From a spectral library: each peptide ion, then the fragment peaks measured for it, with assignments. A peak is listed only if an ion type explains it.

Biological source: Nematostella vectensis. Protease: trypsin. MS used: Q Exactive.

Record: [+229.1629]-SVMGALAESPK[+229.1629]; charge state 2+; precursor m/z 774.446
(230.169, 95) [intact tag] (260.105, 2) [int(MGA)] (289.206, 10) [a1]
(317.201, 45) [b1] (376.274, 28) [y1] (388.274, 20) [a2]
(398.259, 5) [b2-H2O] (416.269, 46) [b2] (473.327, 100) [y2]
(519.314, 7) [a3] (542.348, 4) [y3-H2O] (547.309, 31) [b3]
(560.358, 46) [y3] (604.330, 27) [b4] (647.372, 14) [a5]
(671.390, 4) [y4-H2O] (675.367, 54) [b5] (689.401, 21) [y4]
(760.438, 34) [y5] (788.450, 44) [b6] (859.487, 29) [b7]
(873.520, 18) [y6] (944.557, 7) [y7] (960.535, 5) [a8]
(988.530, 42) [b8] (1001.579, 21) [y8] (1047.568, 4) [a9]
(1057.551, 5) [b9-H2O] (1075.561, 31) [b9] (1132.619, 20) [y9]
(1231.688, 7) [y10]
Posterior probability: 99%

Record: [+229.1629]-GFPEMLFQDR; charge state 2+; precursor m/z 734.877
(101.070, 15) [imm. Q] (104.053, 10) [imm. M] (112.087, 10) [imm. R-NH3]
(120.080, 56) [imm. F] (158.092, 9) [y1-NH3] (175.119, 100) [y1]
(227.101, 10) [int(PE)] (230.169, 57) [intact tag] (259.196, 5) [a1]
(273.118, 8) [y2-NH3] (287.190, 41) [b1] (290.145, 4) [y2]
(358.142, 13) [int(PEM)] (401.176, 5) [y3-NH3] (406.264, 35) [a2]
(434.259, 35) [b2] (565.270, 4) [y4] (632.359, 7) [a4]
(660.353, 33) [b4] (678.352, 5) [y5] (763.396, 7) [a5]
(791.392, 28) [b5] (809.393, 16) [y6] (904.477, 26) [b6]
(1035.489, 41) [y8] (1182.556, 6) [y9] (1294.620, 12) [b9]
Posterior probability: 99%